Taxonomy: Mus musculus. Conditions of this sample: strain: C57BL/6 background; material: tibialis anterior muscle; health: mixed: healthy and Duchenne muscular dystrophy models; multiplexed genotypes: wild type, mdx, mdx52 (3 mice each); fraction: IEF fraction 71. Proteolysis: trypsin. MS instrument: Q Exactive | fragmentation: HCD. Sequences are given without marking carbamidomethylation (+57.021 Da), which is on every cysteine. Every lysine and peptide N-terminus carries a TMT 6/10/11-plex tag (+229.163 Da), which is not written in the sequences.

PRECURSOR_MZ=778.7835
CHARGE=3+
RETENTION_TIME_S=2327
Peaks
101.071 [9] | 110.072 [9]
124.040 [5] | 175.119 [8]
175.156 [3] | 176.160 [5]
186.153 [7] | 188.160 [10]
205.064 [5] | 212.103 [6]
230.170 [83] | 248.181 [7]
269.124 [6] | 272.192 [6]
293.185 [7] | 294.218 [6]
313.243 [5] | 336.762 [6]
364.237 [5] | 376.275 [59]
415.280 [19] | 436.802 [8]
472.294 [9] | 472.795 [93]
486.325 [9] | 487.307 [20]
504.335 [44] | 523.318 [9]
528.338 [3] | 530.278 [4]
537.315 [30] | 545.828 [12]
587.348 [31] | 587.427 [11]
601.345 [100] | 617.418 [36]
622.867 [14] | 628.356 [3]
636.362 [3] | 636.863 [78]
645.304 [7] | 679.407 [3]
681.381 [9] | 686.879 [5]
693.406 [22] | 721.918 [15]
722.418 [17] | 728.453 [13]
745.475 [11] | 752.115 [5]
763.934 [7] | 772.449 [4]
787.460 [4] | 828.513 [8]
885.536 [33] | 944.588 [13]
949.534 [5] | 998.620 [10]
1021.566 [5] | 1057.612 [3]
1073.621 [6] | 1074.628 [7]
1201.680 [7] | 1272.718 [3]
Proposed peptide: KIEDEQALGM[Oxidation]QLQK
Chance of being right: 99%
Calculated mass: 2333.3233 Da; Precursor mass error: +2.3 ppm; Explained intensity: 77%; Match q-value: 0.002; Peptide ends: one end was not made by the enzyme
Ion assignments:
y_1 +K: 376.275
y_2 +Q: 504.335
y_3 +L: 617.418
y_4 +Q: 745.475
y_6 +GM[Oxidation]: 949.534
b_1 +K: 587.427
b_1^2: 294.218
b_3^2 +IE: 415.280
b_4 +D: 944.588
b_4^2: 472.795
b_5 +E: 1073.621
b_5^2: 537.315
b_6 +Q: 1201.680
b_6^2: 601.345
b_7 +A: 1272.718
b_7^2: 636.863
b_8^2 +L: 693.406
b_9^2 +G: 721.918
y_2-H2O: 486.325
y_2-NH3: 487.307
y_4-NH3: 728.453
y_5-CH4SO: 828.513
y_6-CH4SO: 885.536
y_7-CH4SO: 998.620
y_10-H2O^2: 686.879
b_7-NH3^2: 628.356
int(GM[Oxidation]): 205.064
imm(Q): 101.071
tag ion: 230.170
b_9^2 isotope: 722.418
b_5 isotope: 1074.628